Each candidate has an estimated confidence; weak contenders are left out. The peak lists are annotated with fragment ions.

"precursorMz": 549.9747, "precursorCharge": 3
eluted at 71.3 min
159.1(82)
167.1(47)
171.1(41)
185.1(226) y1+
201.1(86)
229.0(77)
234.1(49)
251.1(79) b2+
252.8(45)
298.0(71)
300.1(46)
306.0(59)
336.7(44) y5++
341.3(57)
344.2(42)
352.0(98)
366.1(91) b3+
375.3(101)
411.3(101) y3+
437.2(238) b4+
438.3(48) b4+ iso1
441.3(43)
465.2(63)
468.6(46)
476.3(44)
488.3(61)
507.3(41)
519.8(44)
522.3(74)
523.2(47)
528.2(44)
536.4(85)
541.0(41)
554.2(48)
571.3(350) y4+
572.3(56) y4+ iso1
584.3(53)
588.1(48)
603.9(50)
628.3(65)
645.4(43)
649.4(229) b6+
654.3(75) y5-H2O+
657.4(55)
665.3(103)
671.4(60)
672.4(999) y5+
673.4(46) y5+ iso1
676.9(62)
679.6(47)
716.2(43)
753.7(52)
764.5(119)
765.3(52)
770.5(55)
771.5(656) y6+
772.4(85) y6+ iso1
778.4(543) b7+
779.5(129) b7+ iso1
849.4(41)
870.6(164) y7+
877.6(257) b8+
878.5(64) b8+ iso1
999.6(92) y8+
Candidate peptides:
- LHDAIVEVVTC(cam)LLR(+10) - high
Modifications: carbamidomethylation on C11 and a heavy SILAC label on R14; Formula: C66[13C]6H124N16[15N]4O21S; Monoisotopic mass: 1646.9053 Da; Backbone bonds with an ion: 10 of 13; Source protein: Dynamin-1-like protein (DNM1L, O00429); Location: 460-473; Observed mass: 1646.902 Da; Residues the ladder does not order: L1-H2, I5-V6

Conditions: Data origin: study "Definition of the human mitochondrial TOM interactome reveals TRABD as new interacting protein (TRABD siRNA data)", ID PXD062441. The sample was obtained from Homo sapiens. Recorded for this sample: strain: HEK293 Flp-In T-REx; material: whole cell lysate; medium: SILAC DMEM high glucose with 10% dialyzed FBS; time: 72 h after siRNA transfection; silac mix: TRABD siRNA versus non-targeting siRNA. Proteins were subjected to digestion with trypsin. Fragment spectra were generated by HCD and measured on Orbitrap Ascend. Low-resolution MS/MS; allow 0.5 m/z on fragment masses.